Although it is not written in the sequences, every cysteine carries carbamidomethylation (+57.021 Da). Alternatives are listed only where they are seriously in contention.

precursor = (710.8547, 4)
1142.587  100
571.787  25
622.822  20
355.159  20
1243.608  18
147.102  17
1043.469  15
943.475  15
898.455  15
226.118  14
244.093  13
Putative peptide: TGVESTNPQEVLDGAVTPFMEAALAHR - uncertain
Neutral mass: 2839.390 Da
Peak identities: 226.118 is int PQ | 244.093 is int DGA | 355.159 is int PQE | 571.787 is y10(2+) | 898.455 is y8 | 1043.469 is b10 | 1142.587 is y10 | 1243.608 is y11

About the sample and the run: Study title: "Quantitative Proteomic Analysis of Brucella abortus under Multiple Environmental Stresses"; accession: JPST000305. The sample was obtained from Brucella abortus. Cells were washed, sonicated in lysis buffer, then proteins were reduced, alkylated and trypsin-digested in solution. Nano-LC C18, 195 min gradient, Q Exactive HF, data-dependent top-15 HCD, label-free quantification with Proteome Discoverer/SEQUEST. Sample conditions: strain: 104-M; material: cells. Proteolytic enzyme: trypsin.